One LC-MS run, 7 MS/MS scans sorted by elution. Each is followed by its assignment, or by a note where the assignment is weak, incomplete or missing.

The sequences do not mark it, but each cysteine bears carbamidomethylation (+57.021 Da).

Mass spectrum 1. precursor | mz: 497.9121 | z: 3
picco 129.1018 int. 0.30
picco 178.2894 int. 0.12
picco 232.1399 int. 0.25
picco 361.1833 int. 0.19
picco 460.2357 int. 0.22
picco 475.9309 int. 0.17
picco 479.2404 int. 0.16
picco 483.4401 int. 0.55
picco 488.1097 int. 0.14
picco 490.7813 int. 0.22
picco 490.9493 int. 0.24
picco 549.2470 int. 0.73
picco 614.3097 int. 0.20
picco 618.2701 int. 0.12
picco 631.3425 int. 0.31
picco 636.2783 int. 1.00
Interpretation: KNIEEK[+114.0429]SGMEGR - 90%
Molecular formula: C59H102N20O23S; Species: Mus musculus; Observed mass: 1490.714 Da; Stretches of unproven order: K1-E5, G8-M9, G11-R12
Fragment matches: 232.1399 (y_2 +GR) | 361.1833 (y_3 +E) | 549.2470 (y_5 +GM) | 636.2783 (y_6 +S) | 614.3097 (b_5) | 618.2701 (y_6-H2O)

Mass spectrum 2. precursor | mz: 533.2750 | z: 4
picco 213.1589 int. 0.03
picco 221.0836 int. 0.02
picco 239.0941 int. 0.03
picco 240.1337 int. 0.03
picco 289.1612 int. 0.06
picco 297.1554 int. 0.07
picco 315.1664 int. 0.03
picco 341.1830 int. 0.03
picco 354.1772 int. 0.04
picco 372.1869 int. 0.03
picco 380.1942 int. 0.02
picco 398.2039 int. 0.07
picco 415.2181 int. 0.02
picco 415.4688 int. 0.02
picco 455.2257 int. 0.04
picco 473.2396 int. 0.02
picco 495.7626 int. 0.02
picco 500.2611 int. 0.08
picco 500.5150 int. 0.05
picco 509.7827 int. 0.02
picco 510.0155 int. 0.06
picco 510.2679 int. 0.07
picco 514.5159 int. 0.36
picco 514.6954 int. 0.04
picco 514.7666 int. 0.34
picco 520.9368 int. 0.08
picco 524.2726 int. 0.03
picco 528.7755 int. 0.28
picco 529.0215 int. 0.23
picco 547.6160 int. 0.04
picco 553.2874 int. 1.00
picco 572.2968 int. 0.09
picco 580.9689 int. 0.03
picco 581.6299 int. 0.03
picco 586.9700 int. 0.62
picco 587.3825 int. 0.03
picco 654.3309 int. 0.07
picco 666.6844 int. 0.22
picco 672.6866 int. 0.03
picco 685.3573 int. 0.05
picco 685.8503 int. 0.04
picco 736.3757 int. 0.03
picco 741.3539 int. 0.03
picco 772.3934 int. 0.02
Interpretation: EK[+114.0429]TPPRPQGQRPEPENR - 90%
Molecular formula: C88H144N32O30; Species: Mus musculus; Observed mass: 2129.071 Da; Stretches of unproven order: E1-K2, P5-R6, P7-G9, Q10-R11, P12-E15, N16-R17
Fragment matches: 289.1612 (y_2 +NR) | 741.3539 (y_6) | 654.3309 (y_11++) | 520.9368 (y_13+++ +PR) | 415.2181 (y_14++++ +P) | 586.9700 (y_15+++ +T) | 372.1869 (b_2 +EK[+114.0429]) | 473.2396 (b_3 +T) | 553.2874 (b_9++) | 772.3934 (y_13-NH3++) | 354.1772 (b_2-H2O) | 455.2257 (b_3-H2O) | 528.7755 (precursor-H2O++++) | 529.0215 (precursor-NH3++++) | 415.4688 (y_14++++ 13C)

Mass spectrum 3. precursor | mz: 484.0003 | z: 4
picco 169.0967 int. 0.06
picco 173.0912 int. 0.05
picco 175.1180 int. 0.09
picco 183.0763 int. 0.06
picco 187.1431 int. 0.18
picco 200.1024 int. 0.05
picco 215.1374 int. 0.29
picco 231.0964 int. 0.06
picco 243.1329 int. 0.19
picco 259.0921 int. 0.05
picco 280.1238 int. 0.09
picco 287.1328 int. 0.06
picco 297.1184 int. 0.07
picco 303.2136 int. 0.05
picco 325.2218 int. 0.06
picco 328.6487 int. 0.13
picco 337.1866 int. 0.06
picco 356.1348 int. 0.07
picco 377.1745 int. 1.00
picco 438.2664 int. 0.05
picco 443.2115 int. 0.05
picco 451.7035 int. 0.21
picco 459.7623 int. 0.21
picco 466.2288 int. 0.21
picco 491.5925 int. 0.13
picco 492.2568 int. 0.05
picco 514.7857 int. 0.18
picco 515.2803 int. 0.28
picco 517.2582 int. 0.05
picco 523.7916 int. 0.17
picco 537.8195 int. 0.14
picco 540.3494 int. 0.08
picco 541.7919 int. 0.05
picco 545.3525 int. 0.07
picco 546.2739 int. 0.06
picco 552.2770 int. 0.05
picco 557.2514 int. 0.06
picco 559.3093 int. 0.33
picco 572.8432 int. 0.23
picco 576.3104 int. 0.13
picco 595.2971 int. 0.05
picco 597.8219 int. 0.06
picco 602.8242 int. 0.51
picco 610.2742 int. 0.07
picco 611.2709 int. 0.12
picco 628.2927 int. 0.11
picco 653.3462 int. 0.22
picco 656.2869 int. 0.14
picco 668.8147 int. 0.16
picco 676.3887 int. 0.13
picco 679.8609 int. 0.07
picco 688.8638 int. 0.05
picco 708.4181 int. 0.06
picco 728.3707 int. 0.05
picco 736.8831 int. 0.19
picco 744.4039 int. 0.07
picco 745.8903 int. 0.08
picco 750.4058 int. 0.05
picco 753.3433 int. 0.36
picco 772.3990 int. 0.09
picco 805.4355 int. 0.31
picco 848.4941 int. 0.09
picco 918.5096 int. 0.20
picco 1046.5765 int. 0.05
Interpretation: LEEAGGATSAQIEMNKKR - 99%
Molecular formula: C79H137N25O29S; Observed mass: 1931.972 Da; Stretches of unproven order: L1-E2, E3-A4, N15-K16
Fragment matches: 175.1180 (y_1 +R) | 303.2136 (y_2 +K) | 545.3525 (y_4 +NK) | 676.3887 (y_5 +M) | 805.4355 (y_6 +E) | 918.5096 (y_7 +I) | 459.7623 (y_7++) | 1046.5765 (y_8 +Q) | 523.7916 (y_8++) | 559.3093 (y_9++ +A) | 602.8242 (y_10++ +S) | 653.3462 (y_11++ +T) | 688.8638 (y_12++ +A) | 745.8903 (y_14++ +GG) | 243.1329 (b_2 +LE) | 443.2115 (b_4 +EA) | 557.2514 (b_6 +GG) | 628.2927 (b_7 +A) | 514.7857 (y_8-H2O++) | 515.2803 (y_8-NH3++) | 679.8609 (y_12-H2O++) | 736.8831 (y_14-H2O++) | 772.3990 (y_15-H2O++) | 610.2742 (b_7-H2O) | 215.1374 (a_2) | 173.0912 (internal-AT) | 200.1024 (internal-AQ) | 231.0964 (internal-EE-CO) | 259.0921 (internal-EE) | 287.1328 (internal-SAQ)

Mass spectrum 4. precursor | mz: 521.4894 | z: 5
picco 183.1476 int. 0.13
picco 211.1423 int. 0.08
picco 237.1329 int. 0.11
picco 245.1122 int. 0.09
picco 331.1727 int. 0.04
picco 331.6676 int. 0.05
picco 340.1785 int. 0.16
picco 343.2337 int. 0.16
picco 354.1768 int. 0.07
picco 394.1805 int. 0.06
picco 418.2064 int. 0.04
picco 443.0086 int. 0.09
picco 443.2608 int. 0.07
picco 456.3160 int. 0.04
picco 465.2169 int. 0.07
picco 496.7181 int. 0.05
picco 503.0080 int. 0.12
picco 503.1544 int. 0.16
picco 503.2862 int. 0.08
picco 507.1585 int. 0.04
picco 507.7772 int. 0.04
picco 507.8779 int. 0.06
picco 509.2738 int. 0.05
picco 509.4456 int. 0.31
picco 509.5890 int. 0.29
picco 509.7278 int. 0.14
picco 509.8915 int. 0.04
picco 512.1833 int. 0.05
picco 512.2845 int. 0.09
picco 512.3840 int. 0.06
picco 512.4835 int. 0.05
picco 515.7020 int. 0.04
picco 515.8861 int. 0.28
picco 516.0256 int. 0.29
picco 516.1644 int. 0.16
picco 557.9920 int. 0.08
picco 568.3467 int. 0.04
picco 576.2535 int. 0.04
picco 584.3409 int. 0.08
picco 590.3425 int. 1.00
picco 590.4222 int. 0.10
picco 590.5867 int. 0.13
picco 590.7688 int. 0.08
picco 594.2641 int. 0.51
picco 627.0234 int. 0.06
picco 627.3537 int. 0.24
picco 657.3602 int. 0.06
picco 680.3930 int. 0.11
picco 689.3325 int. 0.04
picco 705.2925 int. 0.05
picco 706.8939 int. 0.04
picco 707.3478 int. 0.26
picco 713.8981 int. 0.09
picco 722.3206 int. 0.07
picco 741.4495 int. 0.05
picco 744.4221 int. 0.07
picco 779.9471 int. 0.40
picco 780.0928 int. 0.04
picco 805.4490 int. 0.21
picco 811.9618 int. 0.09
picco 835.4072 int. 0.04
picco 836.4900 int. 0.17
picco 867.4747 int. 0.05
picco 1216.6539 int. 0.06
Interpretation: GQHAAEIQPLAQSHATK[+114.0429]HKIPVK - 55%; or GQHAAEIQPLAQSHATKHK[+114.0429]IPVK - 45%
The site of the modification is ambiguous.
Species: Mus musculus; Observed mass: 2602.411 Da
Fragment matches for the leading candidate: 343.2337 (y_3 +PVK) | 456.3160 (y_4 +I) | 568.3467 (y_9++) | 680.3930 (y_11++ +SH) | 744.4221 (y_12++ +Q) | 779.9471 (y_13++ +A) | 836.4900 (y_14++ +L) | 557.9920 (y_14+++) | 590.3425 (y_15+++ +P) | 394.1805 (b_4) | 465.2169 (b_5 +A) | 594.2641 (b_6 +E) | 707.3478 (b_7 +I) | 354.1768 (b_7++) | 835.4072 (b_8 +Q) | 418.2064 (b_8++) | 576.2535 (b_6-H2O) | 689.3325 (b_7-H2O) | 183.1476 (internal-PL-CO) | 211.1423 (internal-PL)

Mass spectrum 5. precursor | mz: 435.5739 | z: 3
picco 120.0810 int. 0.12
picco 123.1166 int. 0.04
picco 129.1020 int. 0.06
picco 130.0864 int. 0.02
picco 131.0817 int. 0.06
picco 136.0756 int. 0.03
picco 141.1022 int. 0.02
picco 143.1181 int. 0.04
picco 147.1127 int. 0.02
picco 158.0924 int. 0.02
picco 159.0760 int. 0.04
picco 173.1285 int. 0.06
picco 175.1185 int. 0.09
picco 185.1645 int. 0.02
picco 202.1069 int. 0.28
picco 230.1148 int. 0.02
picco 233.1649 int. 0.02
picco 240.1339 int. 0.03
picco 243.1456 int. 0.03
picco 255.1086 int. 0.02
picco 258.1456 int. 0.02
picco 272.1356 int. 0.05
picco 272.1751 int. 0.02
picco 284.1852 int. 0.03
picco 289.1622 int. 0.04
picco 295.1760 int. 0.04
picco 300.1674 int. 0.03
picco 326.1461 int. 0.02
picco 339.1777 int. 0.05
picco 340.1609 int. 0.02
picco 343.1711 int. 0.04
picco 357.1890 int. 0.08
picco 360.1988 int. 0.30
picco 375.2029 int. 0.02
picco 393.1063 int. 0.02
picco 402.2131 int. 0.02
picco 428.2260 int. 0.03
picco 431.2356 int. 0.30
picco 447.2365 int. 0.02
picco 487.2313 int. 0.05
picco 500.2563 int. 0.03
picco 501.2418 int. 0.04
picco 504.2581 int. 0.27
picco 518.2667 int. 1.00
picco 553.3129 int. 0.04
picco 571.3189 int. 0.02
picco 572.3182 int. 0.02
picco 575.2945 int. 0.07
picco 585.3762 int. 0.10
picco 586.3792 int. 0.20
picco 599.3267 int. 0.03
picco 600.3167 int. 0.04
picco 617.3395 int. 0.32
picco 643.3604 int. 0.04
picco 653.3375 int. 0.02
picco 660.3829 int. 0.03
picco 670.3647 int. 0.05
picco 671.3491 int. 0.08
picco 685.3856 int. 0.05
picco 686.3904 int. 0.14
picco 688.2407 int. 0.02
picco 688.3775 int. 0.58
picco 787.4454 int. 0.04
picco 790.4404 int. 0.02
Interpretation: K[+114.0429]NFIAVSAANR - 99%
Molecular formula: C56H93N19O17; Species: Mus musculus; Observed mass: 1303.700 Da; Stretches of unproven order: K1-N2
Fragment matches: 175.1185 (y_1 +R) | 289.1622 (y_2 +N) | 360.1988 (y_3 +A) | 431.2356 (y_4 +A) | 518.2667 (y_5 +S) | 357.1890 (b_2 +K[+114.0429]N) | 504.2581 (b_3 +F) | 617.3395 (b_4 +I) | 688.3775 (b_5 +A) | 787.4454 (b_6 +V) | 158.0924 (y_1-NH3) | 272.1356 (y_2-NH3) | 343.1711 (y_3-NH3) | 500.2563 (y_5-H2O) | 501.2418 (y_5-NH3) | 339.1777 (b_2-H2O) | 340.1609 (b_2-NH3) | 487.2313 (b_3-NH3) | 599.3267 (b_4-H2O) | 600.3167 (b_4-NH3) | 300.1674 (b_4-H2O++) | 670.3647 (b_5-H2O) | 671.3491 (b_5-NH3) | 660.3829 (a_5) | 131.0817 (internal-SA-CO) | 159.0760 (internal-SA) | 230.1148 (internal-SAA) | 240.1339 (internal-AVS-H2O) | 258.1456 (internal-AVS) | 375.2029 (internal-NFI) | 120.0810 (imm(F))

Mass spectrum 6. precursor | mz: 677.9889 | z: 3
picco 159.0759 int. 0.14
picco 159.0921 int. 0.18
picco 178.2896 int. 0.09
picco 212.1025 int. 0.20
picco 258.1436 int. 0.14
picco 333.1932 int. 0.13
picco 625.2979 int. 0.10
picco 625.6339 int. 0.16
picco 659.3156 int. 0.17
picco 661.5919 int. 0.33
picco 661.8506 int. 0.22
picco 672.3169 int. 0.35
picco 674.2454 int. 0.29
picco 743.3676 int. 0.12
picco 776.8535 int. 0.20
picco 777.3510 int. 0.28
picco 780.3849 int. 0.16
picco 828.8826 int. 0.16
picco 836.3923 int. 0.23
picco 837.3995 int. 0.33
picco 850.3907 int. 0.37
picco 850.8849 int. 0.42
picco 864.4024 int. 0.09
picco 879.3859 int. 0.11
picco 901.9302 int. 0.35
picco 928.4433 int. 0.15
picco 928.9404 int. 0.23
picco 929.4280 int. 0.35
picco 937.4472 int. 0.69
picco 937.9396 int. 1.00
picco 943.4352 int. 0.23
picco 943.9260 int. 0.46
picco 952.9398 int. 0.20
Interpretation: GTAEDEERLEREHFWK - 90%
Molecular formula: C88H130N26O30; Species: Mus musculus; Observed mass: 2030.945 Da; Stretches of unproven order: G1-T2, D5-H13
Fragment matches: 333.1932 (y_2 +WK) | 837.3995 (y_12++) | 901.9302 (y_13++ +E) | 937.4472 (y_14++ +A) | 625.2979 (y_14+++) | 159.0759 (b_2 +GT) | 776.8535 (b_13++) | 850.3907 (b_14++ +F) | 943.4352 (b_15++ +W) | 928.4433 (y_14-H2O++) | 928.9404 (y_14-NH3++) | 212.1025 (b_3-H2O) | 672.3169 (precursor-NH3+++) | 159.0921 (imm(W)) | 625.6339 (y_14+++ 13C) | 777.3510 (b_13++ 13C) | 850.8849 (b_14++ 13C)

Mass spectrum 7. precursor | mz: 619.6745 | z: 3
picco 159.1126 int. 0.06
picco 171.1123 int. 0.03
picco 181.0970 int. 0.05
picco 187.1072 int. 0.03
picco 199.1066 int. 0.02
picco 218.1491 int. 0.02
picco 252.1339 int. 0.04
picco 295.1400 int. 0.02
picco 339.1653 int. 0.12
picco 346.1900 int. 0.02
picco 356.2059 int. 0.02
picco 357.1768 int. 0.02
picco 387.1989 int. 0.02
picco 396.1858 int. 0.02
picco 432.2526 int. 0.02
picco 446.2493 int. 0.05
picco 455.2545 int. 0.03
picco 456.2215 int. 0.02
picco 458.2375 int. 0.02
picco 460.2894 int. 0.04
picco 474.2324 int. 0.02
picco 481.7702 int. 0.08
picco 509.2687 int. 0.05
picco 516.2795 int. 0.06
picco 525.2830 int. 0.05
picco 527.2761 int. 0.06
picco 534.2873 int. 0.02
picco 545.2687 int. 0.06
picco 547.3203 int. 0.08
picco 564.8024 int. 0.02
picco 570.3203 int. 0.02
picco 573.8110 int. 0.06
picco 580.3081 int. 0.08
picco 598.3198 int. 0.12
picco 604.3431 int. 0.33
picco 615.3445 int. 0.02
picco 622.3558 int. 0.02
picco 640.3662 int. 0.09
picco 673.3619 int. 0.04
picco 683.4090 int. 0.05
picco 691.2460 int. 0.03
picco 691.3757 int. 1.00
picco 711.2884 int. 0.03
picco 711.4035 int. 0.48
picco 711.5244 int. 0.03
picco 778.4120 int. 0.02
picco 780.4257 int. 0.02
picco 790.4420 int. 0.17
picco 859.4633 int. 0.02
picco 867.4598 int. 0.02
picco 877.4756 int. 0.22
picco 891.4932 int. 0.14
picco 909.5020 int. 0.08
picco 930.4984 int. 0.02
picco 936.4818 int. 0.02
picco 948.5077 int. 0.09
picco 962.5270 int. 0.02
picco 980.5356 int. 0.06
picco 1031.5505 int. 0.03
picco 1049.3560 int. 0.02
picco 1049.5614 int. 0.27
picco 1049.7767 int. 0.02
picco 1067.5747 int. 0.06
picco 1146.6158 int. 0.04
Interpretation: IPGTGTLAPTASVSGSK[+114.0429]AK - 98%
Molecular formula: C79H137N23O28; Species: Mus musculus; Observed mass: 1856.002 Da; Stretches of unproven order: I1-T6, A18-K19
Fragment matches: 218.1491 (y_2 +AK) | 460.2894 (y_3 +K[+114.0429]) | 547.3203 (y_4 +S) | 604.3431 (y_5 +G) | 691.3757 (y_6 +S) | 346.1900 (y_6++) | 790.4420 (y_7 +V) | 877.4756 (y_8 +S) | 948.5077 (y_9 +A) | 1049.5614 (y_10 +T) | 525.2830 (y_10++) | 1146.6158 (y_11 +P) | 573.8110 (y_11++) | 527.2761 (b_6) | 640.3662 (b_7 +L) | 711.4035 (b_8 +A) | 909.5020 (b_10 +PT) | 980.5356 (b_11 +A) | 1067.5747 (b_12 +S) | 673.3619 (y_6-H2O) | 859.4633 (y_8-H2O) | 930.4984 (y_9-H2O) | 1031.5505 (y_10-H2O) | 516.2795 (y_10-H2O++) | 564.8024 (y_11-H2O++) | 509.2687 (b_6-H2O) | 622.3558 (b_7-H2O) | 891.4932 (b_10-H2O) | 962.5270 (b_11-H2O) | 683.4090 (a_8) | 159.1126 (internal-SV-CO) | 171.1123 (internal-PT-CO) | 181.0970 (internal-PT-H2O) | 187.1072 (internal-SV) | 199.1066 (internal-PT) | 357.1768 (internal-PTAS) | 387.1989 (internal-GSK[+114.0429]) | 458.2375 (internal-GSK[+114.0429]A) | 474.2324 (internal-SGSK[+114.0429])

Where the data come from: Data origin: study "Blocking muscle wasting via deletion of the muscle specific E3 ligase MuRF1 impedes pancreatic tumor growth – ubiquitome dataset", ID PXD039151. Sample organism: Mus musculus. The study asks whether the muscle-specific E3 ubiquitin ligase MuRF1 is required for muscle wasting caused by pancreatic cancer. Wild-type and MuRF1 knockout mice received orthotopic KPC pancreatic tumor cells or saline (sham), and tibialis anterior muscles were collected over tumor progression. This dataset covers the ubiquitinome, measured on pooled muscle samples per group. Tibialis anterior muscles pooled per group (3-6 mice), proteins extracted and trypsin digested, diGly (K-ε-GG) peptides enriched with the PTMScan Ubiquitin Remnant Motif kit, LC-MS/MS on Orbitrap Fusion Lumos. Protease used: trypsin. The fragmentation method was HCD, and the measurements were made on Orbitrap Fusion Lumos.